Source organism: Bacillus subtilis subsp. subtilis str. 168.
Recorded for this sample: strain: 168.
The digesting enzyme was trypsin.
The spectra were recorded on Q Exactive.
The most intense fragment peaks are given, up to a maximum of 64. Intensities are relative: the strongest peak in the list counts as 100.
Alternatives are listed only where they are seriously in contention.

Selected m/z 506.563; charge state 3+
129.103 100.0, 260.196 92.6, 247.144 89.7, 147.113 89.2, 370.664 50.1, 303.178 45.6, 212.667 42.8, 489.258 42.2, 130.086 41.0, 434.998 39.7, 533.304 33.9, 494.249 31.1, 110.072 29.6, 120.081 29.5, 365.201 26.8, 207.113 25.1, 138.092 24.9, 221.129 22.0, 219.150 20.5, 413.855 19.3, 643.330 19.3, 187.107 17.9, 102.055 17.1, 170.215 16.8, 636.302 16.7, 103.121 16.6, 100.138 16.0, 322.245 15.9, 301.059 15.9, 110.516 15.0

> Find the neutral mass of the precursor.
Multiplying (m/z − 1.00728) by 3 gives a neutral mass of 1516.667 Da.

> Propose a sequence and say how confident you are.
RAHEMDAAM[+15.9949]WGAR - 95%

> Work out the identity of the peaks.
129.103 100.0 unassigned, 260.196 92.6 unassigned, 247.144 89.7 unassigned, 147.113 89.2 unassigned, 370.664 50.1 b6++, 303.178 45.6 y3, 212.667 42.8 unassigned, 489.258 42.2 y4, 130.086 41.0 unassigned, 434.998 39.7 unassigned, 533.304 33.9 unassigned, 494.249 31.1 b4, 110.072 29.6 imm(H), 120.081 29.5 unassigned, 365.201 26.8 b3, 207.113 25.1 unassigned, 138.092 24.9 unassigned, 221.129 22.0 unassigned, 219.150 20.5 unassigned, 413.855 19.3 unassigned, 643.330 19.3 y6-CH4SO, 187.107 17.9 unassigned, 102.055 17.1 imm(E), 170.215 16.8 unassigned, 636.302 16.7 y5, 103.121 16.6 unassigned, 100.138 16.0 unassigned, 322.245 15.9 unassigned, 301.059 15.9 unassigned, 110.516 15.0 unassigned

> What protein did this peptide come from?
Nicotinate phosphoribosyltransferase (pncB, O32090), residues 165 to 177.

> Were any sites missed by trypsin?
1 skipped, after R1.

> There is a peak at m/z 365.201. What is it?
Peak at m/z 365.201, assigned b3: the first 3 residues (RAH), charge 1+.

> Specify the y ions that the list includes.
y3, y4 and y5.